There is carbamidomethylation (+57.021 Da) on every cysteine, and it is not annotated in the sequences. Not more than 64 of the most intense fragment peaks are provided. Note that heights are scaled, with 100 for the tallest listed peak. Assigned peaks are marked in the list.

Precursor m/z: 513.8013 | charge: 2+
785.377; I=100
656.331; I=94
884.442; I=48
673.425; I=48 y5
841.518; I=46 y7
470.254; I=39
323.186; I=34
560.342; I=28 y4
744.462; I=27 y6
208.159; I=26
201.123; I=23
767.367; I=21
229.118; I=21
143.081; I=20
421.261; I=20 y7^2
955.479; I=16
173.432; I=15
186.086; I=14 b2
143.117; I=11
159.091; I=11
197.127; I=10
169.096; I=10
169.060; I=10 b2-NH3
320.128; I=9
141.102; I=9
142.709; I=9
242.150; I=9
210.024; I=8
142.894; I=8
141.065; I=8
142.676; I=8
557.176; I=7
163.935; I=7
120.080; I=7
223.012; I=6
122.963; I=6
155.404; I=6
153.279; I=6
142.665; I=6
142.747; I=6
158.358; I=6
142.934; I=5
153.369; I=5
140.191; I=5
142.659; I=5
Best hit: ANPALYVLR(+10) [0.99]
Mass error: -1.6 ppm | Explained intensity: 23% | Bonds covered: 4 of 8 | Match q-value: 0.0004 | Precursor neutral mass: 1025.588 Da

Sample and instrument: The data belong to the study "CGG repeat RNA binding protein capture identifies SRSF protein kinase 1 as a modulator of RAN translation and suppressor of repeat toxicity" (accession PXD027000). The sample analysed here came from Homo sapiens. Sample details: strain: HEK293T; material: cells; extract: FLAG pull-down of PP7-tagged RNA. Digestion of the proteins employed trypsin. These are HCD spectra acquired on Orbitrap Fusion.